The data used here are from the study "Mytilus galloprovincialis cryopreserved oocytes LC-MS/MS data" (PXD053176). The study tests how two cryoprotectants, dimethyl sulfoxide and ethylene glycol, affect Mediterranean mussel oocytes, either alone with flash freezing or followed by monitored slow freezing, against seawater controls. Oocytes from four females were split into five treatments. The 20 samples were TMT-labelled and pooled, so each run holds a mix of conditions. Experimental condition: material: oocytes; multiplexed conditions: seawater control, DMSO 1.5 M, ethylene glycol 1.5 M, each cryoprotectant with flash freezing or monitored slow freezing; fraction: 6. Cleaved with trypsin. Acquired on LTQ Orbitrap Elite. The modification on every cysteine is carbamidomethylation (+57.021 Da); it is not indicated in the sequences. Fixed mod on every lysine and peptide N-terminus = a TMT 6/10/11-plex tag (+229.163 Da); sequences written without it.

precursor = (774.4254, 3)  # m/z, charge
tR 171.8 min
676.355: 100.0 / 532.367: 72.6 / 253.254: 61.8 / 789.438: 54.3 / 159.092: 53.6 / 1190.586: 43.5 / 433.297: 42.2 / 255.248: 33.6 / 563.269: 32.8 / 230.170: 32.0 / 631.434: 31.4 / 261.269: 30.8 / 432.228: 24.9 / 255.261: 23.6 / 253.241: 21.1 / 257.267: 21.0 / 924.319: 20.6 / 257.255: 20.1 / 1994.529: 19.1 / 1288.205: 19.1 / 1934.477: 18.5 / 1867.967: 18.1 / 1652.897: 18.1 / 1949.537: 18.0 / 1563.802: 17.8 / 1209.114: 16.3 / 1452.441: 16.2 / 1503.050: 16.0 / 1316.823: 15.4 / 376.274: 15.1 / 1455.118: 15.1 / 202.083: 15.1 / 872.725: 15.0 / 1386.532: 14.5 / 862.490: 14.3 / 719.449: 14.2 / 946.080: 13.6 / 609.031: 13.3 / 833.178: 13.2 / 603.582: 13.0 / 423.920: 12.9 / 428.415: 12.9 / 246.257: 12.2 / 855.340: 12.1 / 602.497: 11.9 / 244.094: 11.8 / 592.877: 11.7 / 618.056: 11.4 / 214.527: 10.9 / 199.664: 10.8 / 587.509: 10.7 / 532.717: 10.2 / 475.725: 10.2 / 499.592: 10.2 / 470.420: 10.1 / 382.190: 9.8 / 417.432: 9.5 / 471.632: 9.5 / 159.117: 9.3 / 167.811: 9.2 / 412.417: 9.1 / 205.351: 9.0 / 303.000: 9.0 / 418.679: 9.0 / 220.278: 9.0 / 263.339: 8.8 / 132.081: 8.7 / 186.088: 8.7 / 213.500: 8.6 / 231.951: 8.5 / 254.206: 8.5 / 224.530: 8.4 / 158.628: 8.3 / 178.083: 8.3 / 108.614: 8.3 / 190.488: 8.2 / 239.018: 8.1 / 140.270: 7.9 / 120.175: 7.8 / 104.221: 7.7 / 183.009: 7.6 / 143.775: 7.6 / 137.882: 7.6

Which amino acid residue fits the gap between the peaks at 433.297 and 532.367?
Here the gap is 99.070, a match for valine (V) with its residue mass of 99.068.

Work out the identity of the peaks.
{"159.09": "Imm-W", "230.17": "tag ion", "376.27": "y(1)", "432.23": "b(2)", "433.30": "y(2)", "532.37": "y(3)", "563.27": "b(3)", "631.43": "y(4)", "676.36": "b(4)", "789.44": "b(5)", "1190.59": "b(9)"}

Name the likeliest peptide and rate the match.
1) SDMLLTGQDWNSLVVGK: 99%

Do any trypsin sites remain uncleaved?
Zero missed sites.

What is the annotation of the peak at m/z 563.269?
Peak at m/z 563.269, assigned b(3): the first 3 residues (SDM), charge 1+.

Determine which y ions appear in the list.
y1, y2, y3 and y4.